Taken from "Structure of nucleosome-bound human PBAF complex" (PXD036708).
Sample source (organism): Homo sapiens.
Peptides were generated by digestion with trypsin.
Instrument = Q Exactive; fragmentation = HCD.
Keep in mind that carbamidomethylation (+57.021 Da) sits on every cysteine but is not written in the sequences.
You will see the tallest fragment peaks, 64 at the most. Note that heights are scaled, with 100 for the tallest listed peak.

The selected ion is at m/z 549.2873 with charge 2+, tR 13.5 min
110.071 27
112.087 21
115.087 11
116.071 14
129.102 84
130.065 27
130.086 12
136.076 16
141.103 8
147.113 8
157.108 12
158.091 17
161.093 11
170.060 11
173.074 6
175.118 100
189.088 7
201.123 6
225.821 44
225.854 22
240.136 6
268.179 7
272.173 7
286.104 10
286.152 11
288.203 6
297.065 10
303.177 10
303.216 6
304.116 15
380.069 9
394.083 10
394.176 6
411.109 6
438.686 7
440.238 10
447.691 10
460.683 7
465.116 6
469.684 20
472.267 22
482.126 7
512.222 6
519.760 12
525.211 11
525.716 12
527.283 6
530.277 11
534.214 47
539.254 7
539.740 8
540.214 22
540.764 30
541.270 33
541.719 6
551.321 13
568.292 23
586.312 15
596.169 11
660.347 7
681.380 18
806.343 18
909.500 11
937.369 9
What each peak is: 110.071 [imm(H)], 112.087 [imm(R-NH3)], 157.108 [y1-H2O+], 158.091 [y1-NH3+], 161.093 [a2+], 175.118 [y1+], 189.088 [b2+], 286.104 [b3-H2O+], 286.152 [y2-NH3+], 303.177 [y2+], 304.116 [b3+], 440.238 [y3+], 530.277 [b5+], 568.292 [y4+], 681.380 [y5+], 909.500 [y7+]
Top hit: TSDLIQHQR
Certainty: 99%
Competing matches: n/a
Modified residues: none
Monoisotopic mass: 1096.5625 Da
Error: -2.3 ppm
Matched intensity: 31%
Cleavages seen: 7 of 8
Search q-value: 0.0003
Protein's organism: Homo sapiens
Neutral mass: 1096.560 Da
Residues the ladder does not order: T1-S2